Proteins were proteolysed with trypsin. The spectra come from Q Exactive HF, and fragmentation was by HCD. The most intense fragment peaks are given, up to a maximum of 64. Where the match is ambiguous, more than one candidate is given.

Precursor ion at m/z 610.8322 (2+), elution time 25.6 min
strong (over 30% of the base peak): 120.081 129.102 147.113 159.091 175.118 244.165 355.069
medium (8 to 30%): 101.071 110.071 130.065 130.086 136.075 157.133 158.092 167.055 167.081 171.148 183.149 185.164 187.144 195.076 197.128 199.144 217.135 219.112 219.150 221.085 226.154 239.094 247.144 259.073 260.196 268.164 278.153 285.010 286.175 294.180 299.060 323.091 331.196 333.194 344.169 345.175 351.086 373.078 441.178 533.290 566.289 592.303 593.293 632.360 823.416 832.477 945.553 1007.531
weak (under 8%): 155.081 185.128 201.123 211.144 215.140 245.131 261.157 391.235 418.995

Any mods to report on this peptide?
Yes. Modification(s): oxidation on M2.

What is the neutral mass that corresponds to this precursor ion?
By the relation M = (m/z − 1.00728) × 2, M is 1219.650 Da.

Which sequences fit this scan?
  QM(ox)LSIVTTSPK	almost certain

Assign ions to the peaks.
101.071 a1 | 129.102 y1-H2O | 130.086 y1-NH3 | 147.113 y1 | 226.154 y2-H2O | 244.165 y2 | 259.073 b2-NH3 | 331.196 y3 | 533.290 y5 | 632.360 y6 | 832.477 y8 | 945.553 y9

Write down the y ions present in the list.
y1, y2, y3, y5, y6, y8 and y9.